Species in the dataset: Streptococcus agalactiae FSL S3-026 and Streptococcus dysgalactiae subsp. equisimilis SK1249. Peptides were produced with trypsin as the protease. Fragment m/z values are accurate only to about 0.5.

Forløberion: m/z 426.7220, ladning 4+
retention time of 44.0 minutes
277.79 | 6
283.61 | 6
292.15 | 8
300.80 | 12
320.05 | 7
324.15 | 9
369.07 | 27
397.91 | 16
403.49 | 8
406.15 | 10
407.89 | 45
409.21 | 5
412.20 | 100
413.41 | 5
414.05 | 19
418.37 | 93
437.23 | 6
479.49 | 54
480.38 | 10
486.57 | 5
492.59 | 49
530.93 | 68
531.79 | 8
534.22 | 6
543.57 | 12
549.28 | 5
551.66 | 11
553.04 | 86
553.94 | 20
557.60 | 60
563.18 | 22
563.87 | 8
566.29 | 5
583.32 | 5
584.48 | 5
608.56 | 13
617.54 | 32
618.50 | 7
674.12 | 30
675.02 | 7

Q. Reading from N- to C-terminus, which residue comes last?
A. Lysine (K).

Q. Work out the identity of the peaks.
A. 397.91 y(6)(2+), 479.49 y(7)(2+) +Y, 553.04 y(8)(2+) +F, 369.07 y(8)(3+), 617.54 y(9)(2+) +E, 412.20 y(9)(3+), 674.12 y(10)(2+) +I, 492.59 y(11)(3+) +K, 530.93 y(12)(3+) +D, 300.80 b(5)(2+), 584.48 b(9)(2+), 583.32 b(5)-NH3

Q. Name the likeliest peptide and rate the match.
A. NDKIEFYQEVYKK
Certainty: 0.99
Runners-up: nothing close

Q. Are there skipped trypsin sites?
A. The count is 2, after K3 and K12.

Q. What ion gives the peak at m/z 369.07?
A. The identity of the m/z 369.07 peak is y(8)(3+): the last 8 residues (FYQEVYKK), charge 3+.